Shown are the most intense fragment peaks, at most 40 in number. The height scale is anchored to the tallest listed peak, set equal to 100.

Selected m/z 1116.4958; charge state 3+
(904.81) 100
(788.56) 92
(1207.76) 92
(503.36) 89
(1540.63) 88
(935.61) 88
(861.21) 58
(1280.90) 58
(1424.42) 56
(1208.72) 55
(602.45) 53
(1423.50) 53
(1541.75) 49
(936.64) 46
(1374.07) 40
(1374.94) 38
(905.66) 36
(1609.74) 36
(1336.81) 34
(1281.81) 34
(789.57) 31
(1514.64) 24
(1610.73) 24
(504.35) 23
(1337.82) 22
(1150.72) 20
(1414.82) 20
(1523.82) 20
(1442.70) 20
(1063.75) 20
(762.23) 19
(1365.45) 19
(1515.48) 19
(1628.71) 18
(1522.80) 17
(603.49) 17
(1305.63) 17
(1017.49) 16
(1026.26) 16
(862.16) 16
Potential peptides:
#1 LS[+79.9663]ALEM[+15.9949]LENS[+79.9663]LYSPTWEGSQFWVTVQR 0.25
#2 LSALEM[+15.9949]LENS[+79.9663]LYS[+79.9663]PTWEGSQFWVTVQR 0.25
#3 LSALEM[+15.9949]LENS[+79.9663]LY[+79.9663]SPTWEGSQFWVTVQR 0.20
#4 LS[+79.9663]ALEM[+15.9949]LENSLYS[+79.9663]PTWEGSQFWVTVQR 0.05
#5 other 0.25
Neutral mass: 3346.466 Da
Fragment assignments, taking the likeliest candidate:
y4: 503.36
y5: 602.45
y6: 788.56
y7: 935.61
y8: 1063.75
y9: 1150.72
y10: 1207.76
y11: 1336.81
y12: 1522.80
y12++: 762.23
y14++: 861.21
y15++: 904.81
b12: 1540.63
b21++: 1280.90
b23++: 1423.50
y4 13C: 504.35
y5 13C: 603.49
y6 13C: 789.57
y7 13C: 936.64
y10 13C: 1208.72
y11 13C: 1337.82
b12 13C: 1541.75

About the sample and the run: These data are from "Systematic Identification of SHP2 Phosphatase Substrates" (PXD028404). Source organism: Homo sapiens. The sample: strain: HEK293 SHP2 knockout; material: cells; genotype: SHP2 C459S/D425A substrate-trapping mutant; treatment: EGF. Digestion of the proteins employed trypsin. Spectra were acquired by CID fragmentation; the instrument was LTQ Orbitrap Velos. Low-resolution MS/MS; allow 0.5 m/z on fragment masses.